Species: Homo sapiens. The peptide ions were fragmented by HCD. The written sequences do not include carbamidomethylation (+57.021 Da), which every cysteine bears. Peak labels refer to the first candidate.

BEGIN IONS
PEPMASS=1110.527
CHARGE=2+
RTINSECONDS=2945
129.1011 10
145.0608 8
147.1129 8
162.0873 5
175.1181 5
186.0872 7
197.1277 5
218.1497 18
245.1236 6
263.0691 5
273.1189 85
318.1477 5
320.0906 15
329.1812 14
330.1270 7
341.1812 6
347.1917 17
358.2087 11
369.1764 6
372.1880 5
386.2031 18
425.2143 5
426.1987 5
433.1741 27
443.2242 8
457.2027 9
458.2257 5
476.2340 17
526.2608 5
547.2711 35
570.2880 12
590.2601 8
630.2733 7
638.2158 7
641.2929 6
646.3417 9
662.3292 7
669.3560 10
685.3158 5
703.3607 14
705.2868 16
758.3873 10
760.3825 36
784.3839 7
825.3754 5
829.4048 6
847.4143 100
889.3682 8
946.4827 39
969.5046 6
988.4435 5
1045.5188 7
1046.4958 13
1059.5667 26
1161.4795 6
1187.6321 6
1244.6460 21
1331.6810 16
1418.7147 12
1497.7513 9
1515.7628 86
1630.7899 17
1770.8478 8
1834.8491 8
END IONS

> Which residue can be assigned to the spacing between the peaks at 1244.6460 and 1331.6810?
A gap of 87.0350 fits serine (S), residue mass 87.0320.

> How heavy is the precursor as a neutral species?
The calculation (m/z − 1.00728) × 2 returns 2219.039 Da.

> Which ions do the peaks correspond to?
* 147.1129 = y1
* 218.1497 = y2
* 347.1917 = y3
* 476.2340 = y4
* 547.2711 = y5
* 646.3417 = y6
* 703.3607 = y7
* 760.3825 = y8
* 847.4143 = y9
* 946.4827 = y10
* 1059.5667 = y11
* 1187.6321 = y12
* 1244.6460 = y13
* 1331.6810 = y14
* 1418.7147 = y15
* 1515.7628 = y16
* 758.3873 = y16++
* 1630.7899 = y17
* 1834.8491 = y19
* 145.0608 = b2
* 273.1189 = b3
* 386.2031 = b4
* 443.2242 = b5
* 590.2601 = b6
* 705.2868 = b7
* 889.3682 = b9
* 1161.4795 = b12
* 129.1011 = y1-H2O
* 329.1812 = y3-H2O
* 458.2257 = y4-H2O
* 829.4048 = y9-H2O
* 1497.7513 = y16-H2O
* 1770.8478 = y19-CH4SO
* 369.1764 = b4-NH3
* 425.2143 = b5-H2O
* 426.1987 = b5-NH3
* 526.2608 = b6-CH4SO
* 641.2929 = b7-CH4SO
* 825.3754 = b9-CH4SO
* 245.1236 = a3
* 358.2087 = a4
* 186.0872 = int GQ
* 263.0691 = int M[Oxidation]D
* 318.1477 = int IGM[Oxidation]
* 320.0906 = int GM[Oxidation]D
* 330.1270 = int AEE
* 433.1741 = int IGM[Oxidation]D
* 457.2027 = int PSSGQ
* 570.2880 = int PSSGQL

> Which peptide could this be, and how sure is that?
1. SGQIGM[Oxidation]DPSSGQLVSGGVAEEAK	secure, 99%

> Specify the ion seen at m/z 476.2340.
m/z: 476.2340 | Ion: y4 | Description: the last 4 residues (EEAK), charge 1+

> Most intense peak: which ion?
You are looking at y9 at m/z 847.4143, which corresponds to the last 9 residues (SGGVAEEAK), charge 1+.

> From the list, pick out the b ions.
b2, b3, b4, b5, b6, b7, b9 and b12.

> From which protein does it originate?
2-iminobutanoate/2-iminopropanoate deaminase (RIDA, P52758), residues 34 to 56.